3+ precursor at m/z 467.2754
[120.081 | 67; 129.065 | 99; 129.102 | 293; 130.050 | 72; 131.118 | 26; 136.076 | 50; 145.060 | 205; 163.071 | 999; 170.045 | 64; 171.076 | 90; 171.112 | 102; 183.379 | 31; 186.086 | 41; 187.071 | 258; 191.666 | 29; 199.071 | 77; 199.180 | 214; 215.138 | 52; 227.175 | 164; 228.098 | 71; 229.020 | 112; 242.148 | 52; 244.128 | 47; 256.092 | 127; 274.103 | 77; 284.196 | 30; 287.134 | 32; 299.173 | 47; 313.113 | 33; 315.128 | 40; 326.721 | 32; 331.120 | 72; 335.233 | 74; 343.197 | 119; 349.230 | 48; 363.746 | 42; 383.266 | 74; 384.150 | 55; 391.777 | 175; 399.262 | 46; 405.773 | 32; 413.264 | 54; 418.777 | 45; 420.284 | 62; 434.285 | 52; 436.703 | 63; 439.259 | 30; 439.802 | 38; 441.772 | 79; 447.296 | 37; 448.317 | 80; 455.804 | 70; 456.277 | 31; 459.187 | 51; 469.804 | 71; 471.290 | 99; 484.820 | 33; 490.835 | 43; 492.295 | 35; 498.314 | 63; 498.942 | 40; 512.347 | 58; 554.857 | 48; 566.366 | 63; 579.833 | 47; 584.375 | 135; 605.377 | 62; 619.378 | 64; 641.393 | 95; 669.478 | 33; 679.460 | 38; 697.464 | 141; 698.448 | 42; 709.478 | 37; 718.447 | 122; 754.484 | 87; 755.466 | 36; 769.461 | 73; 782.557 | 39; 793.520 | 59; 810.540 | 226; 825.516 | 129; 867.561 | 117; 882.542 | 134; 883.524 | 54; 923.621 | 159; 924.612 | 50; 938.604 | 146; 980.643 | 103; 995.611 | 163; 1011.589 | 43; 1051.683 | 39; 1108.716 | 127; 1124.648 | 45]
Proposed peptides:
1) KDVKLLLLGAGESG: 99%
PTMs: none | Chemical formula: C62H110N16O20 | Theoretical neutral mass: 1398.8082 Da | Intensity explained: 39% | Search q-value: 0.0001 | Protein's organism: Homo sapiens | Order not fixed by the main ion series: K1-D2, S13-G14
What each peak is:
y2	163.071
b7	810.540
y2-H2O	145.060
b8	923.621
b6	697.464
b5	584.375
b11	1108.716
b3	343.197
b9	980.643
b4	471.290
y3-H2O	274.103
y4-H2O	331.120
b12 2+	619.378
b5-H2O	566.366
b7-NH3	793.520
internal-LGA	242.148
y6-H2O	459.187
b6 2+	349.230
b11 2+	554.857
b2	244.128
internal-LGAG	299.173
b9 2+	490.835
internal-GAG	186.086
internal-GAGE	315.128
b10	1051.683
b7 2+	405.773
internal-DVKL	456.277
internal-LLG	284.196

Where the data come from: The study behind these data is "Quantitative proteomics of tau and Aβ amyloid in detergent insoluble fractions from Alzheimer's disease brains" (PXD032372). organism=Homo sapiens. Experimental condition: material: frontal cortex; clinical group: Alzheimer's disease. The protease here was Lys-N. MS/MS on Orbitrap Eclipse, fragmentation by HCD.